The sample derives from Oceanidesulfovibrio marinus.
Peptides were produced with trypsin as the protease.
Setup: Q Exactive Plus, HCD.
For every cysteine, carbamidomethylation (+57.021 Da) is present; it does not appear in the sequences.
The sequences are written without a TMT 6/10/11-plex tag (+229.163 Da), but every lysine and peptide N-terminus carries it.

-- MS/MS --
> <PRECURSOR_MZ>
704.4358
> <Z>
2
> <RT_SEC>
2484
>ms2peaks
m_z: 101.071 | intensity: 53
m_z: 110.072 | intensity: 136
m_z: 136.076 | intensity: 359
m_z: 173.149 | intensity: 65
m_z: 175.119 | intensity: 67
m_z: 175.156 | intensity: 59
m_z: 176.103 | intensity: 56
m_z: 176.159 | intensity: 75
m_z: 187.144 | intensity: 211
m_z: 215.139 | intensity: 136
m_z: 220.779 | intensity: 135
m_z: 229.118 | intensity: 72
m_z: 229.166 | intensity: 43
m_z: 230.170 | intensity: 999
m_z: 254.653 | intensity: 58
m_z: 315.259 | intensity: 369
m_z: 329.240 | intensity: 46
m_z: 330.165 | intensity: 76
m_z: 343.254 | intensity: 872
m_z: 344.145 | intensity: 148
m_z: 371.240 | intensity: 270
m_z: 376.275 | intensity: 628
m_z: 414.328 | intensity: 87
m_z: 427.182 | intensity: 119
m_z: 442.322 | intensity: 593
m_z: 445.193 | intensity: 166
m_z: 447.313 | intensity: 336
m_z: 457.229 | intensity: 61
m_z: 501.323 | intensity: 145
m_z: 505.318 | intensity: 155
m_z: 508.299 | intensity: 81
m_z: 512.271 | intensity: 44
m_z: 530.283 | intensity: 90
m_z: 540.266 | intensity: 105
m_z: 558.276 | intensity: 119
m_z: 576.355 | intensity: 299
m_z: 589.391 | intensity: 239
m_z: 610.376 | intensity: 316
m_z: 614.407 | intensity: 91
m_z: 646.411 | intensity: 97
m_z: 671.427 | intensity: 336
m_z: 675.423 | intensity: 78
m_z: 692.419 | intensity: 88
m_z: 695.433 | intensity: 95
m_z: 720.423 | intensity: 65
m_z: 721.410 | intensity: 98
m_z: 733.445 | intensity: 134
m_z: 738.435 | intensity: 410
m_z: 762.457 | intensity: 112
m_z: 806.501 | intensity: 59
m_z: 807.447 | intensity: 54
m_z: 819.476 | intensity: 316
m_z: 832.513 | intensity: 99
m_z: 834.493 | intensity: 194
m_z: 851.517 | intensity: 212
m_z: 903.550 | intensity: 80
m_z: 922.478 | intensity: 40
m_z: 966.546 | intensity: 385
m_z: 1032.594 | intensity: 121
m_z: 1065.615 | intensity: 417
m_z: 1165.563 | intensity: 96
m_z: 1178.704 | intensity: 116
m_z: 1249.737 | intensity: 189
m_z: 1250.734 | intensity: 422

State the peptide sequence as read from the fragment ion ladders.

A precursor at m/z 704.4358 with charge 2+ means a neutral mass of 1406.857 Da.

Series: y; read from: C-terminus; start: water plus a proton (19.018):
y1 376.275: +357.257 = K(+229.16)
y2 505.318: +129.043 = E
y3 576.355: +71.037 = A
y4 675.423: +99.068 = V
y5 762.457: +87.034 = S
y6 819.476: +57.019 = G
y7 966.546: +147.070 = F
y8 1065.615: +99.069 = V
What is left from the last y ion to MH+: 342.25 = L/I with the terminal +229.16

b ladder, read from the N-terminal end, beginning with a proton (1.007):
b1 343.254: +342.247 = L/I with the terminal +229.16
b2 442.322: +99.068 = V
b3 589.391: +147.069 = F
b4 646.411: +57.020 = G
b5 733.445: +87.034 = S
b6 832.513: +99.068 = V
b7 903.550: +71.037 = A
b8 1032.594: +129.044 = E
Remaining mass between the last b ion and MH+ - H2O: 357.26 = K(+229.16)

The peptide comes out as IVFGSVAEK, calculated mass 1406.854 Da. The mass differences alone cannot distinguish L from I.

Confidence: 99%
Annotation: 230.170 = whole tag | 315.259 = a1 | 343.254 = b1 | 376.275 = y1 | 414.328 = a2 | 442.322 = b2 | 505.318 = y2 | 576.355 = y3 | 589.391 = b3 | 646.411 = b4 | 675.423 = y4 | 695.433 = parent-H2O++ | 733.445 = b5 | 762.457 = y5 | 819.476 = y6 | 832.513 = b6 | 903.550 = b7 | 966.546 = y7 | 1032.594 = b8 | 1065.615 = y8
Another precursor seems to contribute: SLALGYIDQDDALHPVR [z=3] - 175.119 = y1 | 371.240 = y3 | 501.323 = b3 | 508.299 = y4 | 614.407 = b4 | 671.427 = b5 | 692.419 = y6 | 807.447 = y7 | 834.493 = b6 | 922.478 = y8 | 1165.563 = y10